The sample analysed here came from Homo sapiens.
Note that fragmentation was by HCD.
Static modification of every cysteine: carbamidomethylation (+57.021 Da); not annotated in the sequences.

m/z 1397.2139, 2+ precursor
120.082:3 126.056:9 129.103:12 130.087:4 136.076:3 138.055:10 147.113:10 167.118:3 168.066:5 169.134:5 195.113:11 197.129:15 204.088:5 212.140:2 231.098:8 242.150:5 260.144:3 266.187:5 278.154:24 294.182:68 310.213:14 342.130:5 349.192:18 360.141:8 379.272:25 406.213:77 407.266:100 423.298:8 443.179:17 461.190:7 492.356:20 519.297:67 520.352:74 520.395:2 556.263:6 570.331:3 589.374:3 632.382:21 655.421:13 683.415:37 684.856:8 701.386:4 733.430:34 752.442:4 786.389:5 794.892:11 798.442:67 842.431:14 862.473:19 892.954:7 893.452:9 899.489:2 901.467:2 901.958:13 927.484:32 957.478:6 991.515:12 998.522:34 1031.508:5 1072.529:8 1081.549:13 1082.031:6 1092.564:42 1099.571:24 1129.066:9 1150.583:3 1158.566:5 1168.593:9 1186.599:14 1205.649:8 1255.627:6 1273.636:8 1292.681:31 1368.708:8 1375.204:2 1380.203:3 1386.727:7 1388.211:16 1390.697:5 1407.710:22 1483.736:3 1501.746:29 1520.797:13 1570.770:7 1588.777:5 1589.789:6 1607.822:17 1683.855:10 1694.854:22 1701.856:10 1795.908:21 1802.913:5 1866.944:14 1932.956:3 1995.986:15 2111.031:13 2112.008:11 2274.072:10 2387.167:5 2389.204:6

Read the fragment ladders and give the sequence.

Taking the precursor at m/z 1397.2139 with its charge of 2+, we get a neutral mass of 2792.413 Da.

y ions, from the C-terminus, starting at water plus a proton (19.018):
y1 147.113: +128.095 = K
y2 278.154: +131.041 = M
y3 349.192: +71.038 = A
y4 406.213: +57.021 = G
y5 519.297: +113.084 = L/I
y6 632.382: +113.085 = L/I
y7 733.430: +101.048 = T
y8 862.473: +129.043 = E
y9 991.515: +129.042 = E
y10 1092.564: +101.049 = T
y11 1205.649: +113.085 = L/I
y12 1292.681: +87.032 = S
y13 1407.710: +115.029 = D
y14 1520.797: +113.087 = L/I
y15 1607.822: +87.025 = S
y16 1694.854: +87.032 = S
y17 1795.908: +101.054 = T
y18 1866.944: +71.036 = A
y19 1995.986: +129.042 = E
y20 2111.031: +115.045 = D
y22 2387.167: +276.136 = tentatively L/I + Y, order unknown
Intact peptide (MH+) less the final y ion: 406.25 = a gap, not read here

b ions in order from the N-terminus, measured from a proton (1.007):
b2 195.113: +194.106 = a gap consistent with P + P
b3 294.182: +99.069 = V
b4 407.266: +113.084 = L/I
b5 520.352: +113.086 = L/I
b6 683.415: +163.063 = Y
b7 798.442: +115.027 = D
b8 927.484: +129.042 = E
b9 998.522: +71.038 = A
b10 1099.571: +101.049 = T
b11 1186.599: +87.028 = S
b12 1273.636: +87.037 = S
b13 1386.727: +113.091 = L/I
b14 1501.746: +115.019 = D
b15 1588.777: +87.031 = S
b16 1701.856: +113.079 = L/I
b17 1802.913: +101.057 = T

Putting the steps together: <194.106>VLLYDEATSSLDSLTEETLLGAMK. This is not a full sequence. Read L as L or I.

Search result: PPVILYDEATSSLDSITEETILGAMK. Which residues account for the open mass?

PP accounts for the 194.106 gap (calc. 194.106).
Whole peptide: calculated 2792.404 Da, measured 2792.413.

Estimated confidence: very high, 99%
Peak assignments: b(4) (407.266) | y(4) (406.213) | b(5) (520.352) | b(3) (294.182) | b(7) (798.442) | y(5) (519.297) | y(10) (1092.564) | b(6) (683.415) | b(9) (998.522) | y(7) (733.430) | b(8) (927.484) | y(12) (1292.681) | b(14) (1501.746) | a(4) (379.272) | b(10) (1099.571) | y(2) (278.154) | y(16) (1694.854) | y(13) (1407.710) | y(6) (632.382) | y(17) (1795.908) | a(5) (492.356) | y(8) (862.473) | y(3) (349.192) | y(15) (1607.822) | p-18^2 (1388.211) | y(19) (1995.986) | int. PV (197.129) | b(11) (1186.599) | int. PVI (310.213) | y(18) (1866.944) | y(14) (1520.797) | a(6) (655.421) | y(20) (2111.031) | y(9) (991.515) | y(1)-18 (129.103) | b(2) (195.113) | b(16)-18 (1683.855) | y(21) (2274.072) | y(1) (147.113) | b(16) (1701.856) | b(11)-18 (1168.593) | b(12) (1273.636) | int. TE (231.098) | int. TEE (360.141) | b(13)-18 (1368.708) | y(11) (1205.649) | int. PVIL (423.298) | b(13) (1386.727) | b(15)-18 (1570.770) | int. TEET (461.190) | b(12)-18 (1255.627) | b(15)+i (1589.789) | y(22) (2387.167) | a(3) (266.187) | b(15) (1588.777) | int. TEE-18 (342.130) | int. LGA (242.150) | b(17) (1802.913) | int. PV-28 (169.134) | y(1)-17 (130.087) | int. PVILYD (701.386) | y(2)-18 (260.144) | immonium Y (136.076) | a(2) (167.118) | b(14)-18 (1483.736) | a(8) (899.489)